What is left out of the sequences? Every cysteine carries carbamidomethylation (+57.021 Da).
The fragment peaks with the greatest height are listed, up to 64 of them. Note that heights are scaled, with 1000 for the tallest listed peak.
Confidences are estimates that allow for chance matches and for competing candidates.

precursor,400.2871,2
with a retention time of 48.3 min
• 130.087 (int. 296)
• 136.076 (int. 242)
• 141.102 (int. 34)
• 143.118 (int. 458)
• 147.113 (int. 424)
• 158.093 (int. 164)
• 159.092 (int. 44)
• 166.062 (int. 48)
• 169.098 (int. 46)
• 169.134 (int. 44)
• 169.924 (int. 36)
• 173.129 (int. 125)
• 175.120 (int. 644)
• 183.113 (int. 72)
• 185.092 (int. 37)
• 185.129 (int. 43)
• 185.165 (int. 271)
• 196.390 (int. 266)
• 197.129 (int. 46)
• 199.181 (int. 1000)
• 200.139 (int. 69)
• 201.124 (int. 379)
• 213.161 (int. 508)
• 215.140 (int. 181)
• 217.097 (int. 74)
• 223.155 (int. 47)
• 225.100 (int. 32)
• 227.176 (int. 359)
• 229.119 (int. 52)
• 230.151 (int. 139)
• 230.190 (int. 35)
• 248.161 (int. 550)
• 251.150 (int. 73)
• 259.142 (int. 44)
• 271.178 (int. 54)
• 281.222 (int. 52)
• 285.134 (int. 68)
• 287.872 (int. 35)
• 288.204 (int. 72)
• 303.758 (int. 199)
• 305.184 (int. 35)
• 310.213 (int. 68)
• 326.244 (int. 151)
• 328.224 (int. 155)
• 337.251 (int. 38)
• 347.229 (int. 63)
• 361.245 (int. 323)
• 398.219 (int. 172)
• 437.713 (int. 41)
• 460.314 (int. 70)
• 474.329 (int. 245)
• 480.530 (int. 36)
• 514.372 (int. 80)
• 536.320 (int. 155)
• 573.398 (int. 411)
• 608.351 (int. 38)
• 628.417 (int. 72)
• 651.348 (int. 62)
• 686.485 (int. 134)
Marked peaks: 130.09 y1-NH3, 147.11 y1, 185.17 LV-CO internal, 197.13 LT-H2O internal, 199.18 a2, 213.16 LV internal, 215.14 LT internal, 227.18 b2, 230.15 y2-H2O, 248.16 y2, 310.21 LLT-H2O internal, 326.24 b3, 328.22 LLT internal, 361.25 y3, 474.33 y4, 573.40 y5, 686.49 y6
Sequence: LLVLLTK
Reliability: almost certain
Chemical formula: C39H74N8O9 | Precursor mass error: +2.2 ppm | Explained intensity: 54% | Bond coverage: 6 of 6 | Protein match: Golgin A2 (GOLGA2, F6VC79) | Residues the ladder does not order: none

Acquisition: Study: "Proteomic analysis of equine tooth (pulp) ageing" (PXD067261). Taxonomy: Equus caballus. Sample details: material: dental pulp of cheek tooth; extract: guanidine hydrochloride extract. Protein digestion was performed with trypsin. What were the spectra measured on? Q Exactive HF.